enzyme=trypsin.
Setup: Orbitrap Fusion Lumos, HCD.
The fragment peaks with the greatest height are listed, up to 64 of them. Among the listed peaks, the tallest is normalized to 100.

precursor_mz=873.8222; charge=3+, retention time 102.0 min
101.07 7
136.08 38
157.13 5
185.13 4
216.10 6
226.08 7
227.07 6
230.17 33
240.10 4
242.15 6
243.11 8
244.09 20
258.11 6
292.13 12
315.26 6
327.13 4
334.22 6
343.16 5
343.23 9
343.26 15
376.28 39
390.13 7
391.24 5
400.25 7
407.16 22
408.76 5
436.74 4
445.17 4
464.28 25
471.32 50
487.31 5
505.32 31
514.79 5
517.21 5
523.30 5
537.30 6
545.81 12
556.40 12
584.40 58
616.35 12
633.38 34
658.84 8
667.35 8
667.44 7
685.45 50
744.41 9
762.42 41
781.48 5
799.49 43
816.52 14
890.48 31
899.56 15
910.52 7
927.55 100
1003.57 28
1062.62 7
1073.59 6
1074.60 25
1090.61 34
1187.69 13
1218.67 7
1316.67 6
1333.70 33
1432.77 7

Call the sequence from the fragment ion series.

At charge 3+, a precursor m/z of 873.8222 gives a neutral mass of 2618.445 Da.

In the y series, reading runs from the C-terminus and begins at water plus a proton (19.018):
y1 376.28: +357.26 = K(+229.16)
y2 505.32: +129.04 = E
y3 633.38: +128.06 = Q
y4 762.42: +129.04 = E
y5 890.48: +128.06 = Q
y6 1003.57: +113.09 = L/I
y7 1074.60: +71.03 = A
y8 1187.69: +113.09 = L/I
Between the last y ion and the whole peptide (MH+): 1431.76 = unidentified residues

b ladder as read from the N-terminus, with a proton (1.007) as the base:
b1 343.26: +342.25 = L/I with the terminal +229.16
b2 471.32: +128.06 = Q
b3 584.40: +113.08 = L/I
b4 685.45: +101.05 = T
b5 799.49: +114.04 = N
b6 927.55: +128.06 = Q
b7 1090.61: +163.06 = Y
b8 1218.67: +128.06 = Q
b9 1333.70: +115.03 = D
b10 1432.77: +99.07 = V

The match is the peptide [TMT6plex]-IQITNQYQDVLALQEQEK[TMT6plex]. Its calculated mass is 2618.432 Da. The masses do not tell L from I, so that choice is not read from the ladders.

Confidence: 99%
Fragment ions: 101.07 = imm Q | 136.08 = imm Y | 157.13 = int. LA-CO | 185.13 = int. LA | 216.10 = int. TN | 230.17 = cleaved tag | 240.10 = int. QE-H2O | 242.15 = int. QI | 243.11 = int. NQ | 244.09 = int. QD | 258.11 = int. QE | 292.13 = int. QY | 315.26 = a1 | 343.16 = int. QDV | 343.26 = b1 | 376.28 = y1 | 407.16 = int. YQD | 436.74 = y5-H2O++ | 471.32 = b2 | 487.31 = y2-H2O | 505.32 = y2 | 556.40 = a3 | 584.40 = b3 | 616.35 = y3-NH3 | 633.38 = y3 | 667.44 = b4-H2O | 685.45 = b4 | 744.41 = y4-H2O | 762.42 = y4 | 781.48 = b5-H2O | 799.49 = b5 | 890.48 = y5 | 899.56 = a6 | 910.52 = b6-NH3 | 927.55 = b6 | 1003.57 = y6 | 1062.62 = a7 | 1073.59 = b7-NH3 | 1074.60 = y7 | 1090.61 = b7 | 1187.69 = y8 | 1218.67 = b8 | 1316.67 = b9-NH3 | 1333.70 = b9 | 1432.77 = b10